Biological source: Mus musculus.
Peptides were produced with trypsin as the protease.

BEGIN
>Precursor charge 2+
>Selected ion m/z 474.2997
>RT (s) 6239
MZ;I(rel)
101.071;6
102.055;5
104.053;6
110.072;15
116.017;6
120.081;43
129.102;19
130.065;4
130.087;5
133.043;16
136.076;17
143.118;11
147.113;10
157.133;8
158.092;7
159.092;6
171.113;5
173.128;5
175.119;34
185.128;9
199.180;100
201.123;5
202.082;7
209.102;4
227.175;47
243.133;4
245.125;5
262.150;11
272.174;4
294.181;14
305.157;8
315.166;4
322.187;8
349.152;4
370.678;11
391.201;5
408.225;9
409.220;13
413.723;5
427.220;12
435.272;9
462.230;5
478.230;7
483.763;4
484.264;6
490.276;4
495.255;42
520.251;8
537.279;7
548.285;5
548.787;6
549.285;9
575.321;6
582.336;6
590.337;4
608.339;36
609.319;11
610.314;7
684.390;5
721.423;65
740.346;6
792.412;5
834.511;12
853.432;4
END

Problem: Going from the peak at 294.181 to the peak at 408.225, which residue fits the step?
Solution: Taking the difference yields 114.044, in agreement with asparagine (N), residue mass 114.043.

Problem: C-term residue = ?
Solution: Lysine (K).

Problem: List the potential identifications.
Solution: LLLISNFK 0.99

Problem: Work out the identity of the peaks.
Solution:
199.180	a2
721.423	y6
227.175	b2
120.081	imm(F)
495.255	y4
608.339	y5
129.102	y1-H2O
294.181	y2
834.511	y7
147.113	y1
408.225	y3
478.230	y4-NH3
202.082	internal-SN
201.123	internal-IS
462.230	internal-ISNF
173.128	internal-IS-CO
391.201	y3-NH3
130.087	y1-NH3
315.166	internal-ISN
349.152	internal-SNF
Another precursor seems to contribute: SDRLHMLLEVC(cam)QFSR [z=4] - y1 175.119, y2 262.150, y3 409.220, y4 537.279, b6 740.346, b7 853.432